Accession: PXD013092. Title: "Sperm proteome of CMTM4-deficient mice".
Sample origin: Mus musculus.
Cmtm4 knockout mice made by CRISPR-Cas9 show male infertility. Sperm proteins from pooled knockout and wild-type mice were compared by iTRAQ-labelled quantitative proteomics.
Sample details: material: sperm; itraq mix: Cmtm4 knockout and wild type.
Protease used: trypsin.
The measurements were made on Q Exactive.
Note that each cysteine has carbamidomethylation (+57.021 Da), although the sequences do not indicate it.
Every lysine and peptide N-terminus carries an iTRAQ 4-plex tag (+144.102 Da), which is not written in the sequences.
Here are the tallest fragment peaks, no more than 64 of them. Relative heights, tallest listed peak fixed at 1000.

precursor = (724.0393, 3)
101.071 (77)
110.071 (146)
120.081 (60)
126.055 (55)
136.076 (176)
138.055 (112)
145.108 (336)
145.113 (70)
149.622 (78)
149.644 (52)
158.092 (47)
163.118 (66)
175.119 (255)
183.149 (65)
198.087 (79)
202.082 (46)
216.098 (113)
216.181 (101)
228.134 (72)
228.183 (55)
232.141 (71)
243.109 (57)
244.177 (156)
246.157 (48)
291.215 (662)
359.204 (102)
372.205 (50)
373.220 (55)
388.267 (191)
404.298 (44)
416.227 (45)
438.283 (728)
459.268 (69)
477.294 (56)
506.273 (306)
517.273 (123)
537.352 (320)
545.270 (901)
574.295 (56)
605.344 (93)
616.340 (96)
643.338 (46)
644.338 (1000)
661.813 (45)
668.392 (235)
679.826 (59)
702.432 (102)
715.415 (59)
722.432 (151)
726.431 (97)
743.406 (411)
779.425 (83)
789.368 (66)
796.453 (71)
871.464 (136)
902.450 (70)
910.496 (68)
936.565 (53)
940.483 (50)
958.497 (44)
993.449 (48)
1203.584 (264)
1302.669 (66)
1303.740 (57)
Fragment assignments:
| m/z | ion |
|---|---|
| 101.071 | imm. Q |
| 120.081 | imm. F |
| 145.108 | cleaved tag |
| 198.087 | internal QS-H2O |
| 202.082 | internal SN |
| 216.098 | internal QS |
| 216.181 | a1 |
| 228.134 | internal VQ |
| 243.109 | internal NQ |
| 244.177 | b1 |
| 291.215 | y1 |
| 359.204 | b2 |
| 416.227 | b3 |
| 438.283 | y2 |
| 506.273 | y7^2 |
| 517.273 | a4 |
| 537.352 | y3 |
| 545.270 | b4 |
| 616.340 | a5 |
| 644.338 | b5 |
| 668.392 | y4 |
| 715.415 | a6 |
| 743.406 | b6 |
| 779.425 | y5-NH3 |
| 796.453 | y5 |
| 871.464 | b7 |
| 910.496 | y6 |
| 940.483 | b8-H2O |
| 958.497 | b8 |
Proposed peptides:
#1 VN(deam)GEVVQSSNTNQMVFK	secure
Mods: deamidation on N2; Monoisotopic mass: 2169.0980 Da; Matched intensity: 68%; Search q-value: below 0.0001; Protein match: Oxaloacetate tautomerase Fahd2a, mitochondrial (Fahd2a, Q3TC72); Protein positions: 238-254; Taxon: Mus musculus; Residues whose order the peaks leave open: S9-N10